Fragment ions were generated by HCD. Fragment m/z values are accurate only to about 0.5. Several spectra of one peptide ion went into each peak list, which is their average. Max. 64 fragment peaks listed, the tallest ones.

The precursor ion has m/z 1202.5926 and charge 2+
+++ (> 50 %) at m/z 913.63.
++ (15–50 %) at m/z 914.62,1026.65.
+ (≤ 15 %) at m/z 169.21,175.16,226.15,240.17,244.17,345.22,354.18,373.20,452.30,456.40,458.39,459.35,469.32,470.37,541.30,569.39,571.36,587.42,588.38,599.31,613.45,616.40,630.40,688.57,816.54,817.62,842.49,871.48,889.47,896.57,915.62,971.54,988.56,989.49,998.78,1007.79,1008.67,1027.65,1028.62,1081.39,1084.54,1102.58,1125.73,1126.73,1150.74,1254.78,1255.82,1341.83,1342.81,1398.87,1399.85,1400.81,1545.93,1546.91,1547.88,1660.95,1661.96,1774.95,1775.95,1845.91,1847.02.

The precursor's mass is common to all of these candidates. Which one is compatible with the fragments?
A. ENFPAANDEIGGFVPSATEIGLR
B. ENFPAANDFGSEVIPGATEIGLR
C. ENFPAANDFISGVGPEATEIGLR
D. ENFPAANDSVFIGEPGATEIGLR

B

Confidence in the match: very strong, 99%
Fragment annotation: 175.16: y1 | 226.15: b2-H2O | 244.17: b2 | 345.22: y3 | 373.20: b3-H2O | 458.39: y4 | 541.30: b5-H2O | 569.39: y5-H2O | 587.42: y5 | 613.45: b6-NH3 | 630.40: b6 | 688.57: y6 | 816.54: y8 | 817.62: y8 M+1 | 842.49: b8-NH3 | 896.57: y9-NH3 | 913.63: y9 | 914.62: y9 M+1 | 988.56: b9-H2O | 1007.79: y20++ | 1026.65: y10 | 1027.65: y10 M+1 | 1125.73: y11 | 1126.73: y11 M+1 | 1254.78: y12 | 1255.82: y12 M+1 | 1341.83: y13 | 1342.81: y13 M+1 | 1398.87: y14 | 1399.85: y14 M+1 | 1545.93: y15 | 1546.91: y15 M+1 | 1660.95: y16 | 1661.96: y16 M+1 | 1774.95: y17 | 1775.95: y17 M+1 | 1845.91: y18 | 1847.02: y18 M+1